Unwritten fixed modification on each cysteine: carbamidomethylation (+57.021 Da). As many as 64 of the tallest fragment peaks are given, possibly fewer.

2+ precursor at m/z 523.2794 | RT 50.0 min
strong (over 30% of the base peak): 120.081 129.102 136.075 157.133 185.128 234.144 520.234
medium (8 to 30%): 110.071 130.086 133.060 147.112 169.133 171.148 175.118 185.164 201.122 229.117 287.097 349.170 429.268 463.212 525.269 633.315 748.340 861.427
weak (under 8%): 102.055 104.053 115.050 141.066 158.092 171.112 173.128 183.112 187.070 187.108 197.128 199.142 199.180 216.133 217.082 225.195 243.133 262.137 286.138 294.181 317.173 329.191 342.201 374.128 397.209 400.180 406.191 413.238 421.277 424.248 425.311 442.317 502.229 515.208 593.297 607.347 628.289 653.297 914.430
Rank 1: ALLDIGGGN[Deamidated]SK 99%
Mods: deamidation on N9; Formula: C44H76N12O17; Calculated mass: 1044.5451 Da; Precursor error: -0.9 ppm; Intensity explained: 61%; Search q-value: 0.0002; Stretches of unproven order: A1-L2
Peak assignments: 157.133 = a2, 234.144 = y2, 185.128 = b2, 520.234 = y6, 129.102 = y1-18, 147.112 = y1, 748.340 = y8, 633.315 = y7, 130.086 = y1-17, 201.122 = int LD-28, 229.117 = int LD, 349.170 = y3, 861.427 = y9, 287.097 = int GGGN[Deamidated], 463.212 = y5, 502.229 = y6-18, 413.238 = b4, 216.133 = y2-18, 406.191 = y4, 171.112 = int IG, 342.201 = int LLD, 286.138 = int DIG, 115.050 = int GG

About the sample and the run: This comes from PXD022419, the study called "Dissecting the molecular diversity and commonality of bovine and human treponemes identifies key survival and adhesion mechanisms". Digestion enzyme: trypsin. Recorded on Q Exactive.